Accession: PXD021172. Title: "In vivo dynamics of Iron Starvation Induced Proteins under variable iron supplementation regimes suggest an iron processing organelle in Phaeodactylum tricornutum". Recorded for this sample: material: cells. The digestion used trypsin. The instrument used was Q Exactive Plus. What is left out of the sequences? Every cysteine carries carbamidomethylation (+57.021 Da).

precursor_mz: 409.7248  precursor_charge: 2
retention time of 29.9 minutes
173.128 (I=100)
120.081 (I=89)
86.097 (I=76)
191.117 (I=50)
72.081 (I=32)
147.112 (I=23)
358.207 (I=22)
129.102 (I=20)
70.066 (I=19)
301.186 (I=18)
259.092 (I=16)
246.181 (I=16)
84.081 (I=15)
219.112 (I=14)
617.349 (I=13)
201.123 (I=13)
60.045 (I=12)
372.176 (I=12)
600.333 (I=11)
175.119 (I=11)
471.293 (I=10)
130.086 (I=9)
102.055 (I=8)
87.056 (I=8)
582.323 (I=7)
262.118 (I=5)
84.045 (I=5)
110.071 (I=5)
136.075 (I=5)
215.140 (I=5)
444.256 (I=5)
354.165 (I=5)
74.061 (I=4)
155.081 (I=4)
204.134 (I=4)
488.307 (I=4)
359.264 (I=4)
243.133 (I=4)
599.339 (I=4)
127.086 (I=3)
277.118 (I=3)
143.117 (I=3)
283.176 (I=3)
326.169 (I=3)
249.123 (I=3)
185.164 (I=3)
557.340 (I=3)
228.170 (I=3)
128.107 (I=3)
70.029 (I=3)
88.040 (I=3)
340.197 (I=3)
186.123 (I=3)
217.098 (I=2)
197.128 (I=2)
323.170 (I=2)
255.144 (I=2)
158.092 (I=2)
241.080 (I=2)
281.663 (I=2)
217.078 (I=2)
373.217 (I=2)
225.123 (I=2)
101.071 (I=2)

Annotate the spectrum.
120.081  imm F
86.097  imm L/I
191.117  a2
147.112  y1
358.207  y4
129.102  y1-H2O
70.066  imm P
301.186  y3
84.081  imm K-NH3
219.112  b2
600.333  y6
471.293  y5
130.086  y1-NH3
102.055  imm E
582.323  y6-H2O
84.045  imm E-H2O
215.140  EL-CO internal
155.081  GP internal
204.134  y2
243.133  EL internal
127.086  GP-CO internal
277.118  FE internal
283.176  y3-H2O
249.123  FE-CO internal
340.197  y4-H2O
186.123  y2-H2O
225.123  EL-H2O internal

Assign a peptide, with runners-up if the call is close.
AFELGPGK
Estimated confidence: confident, 99%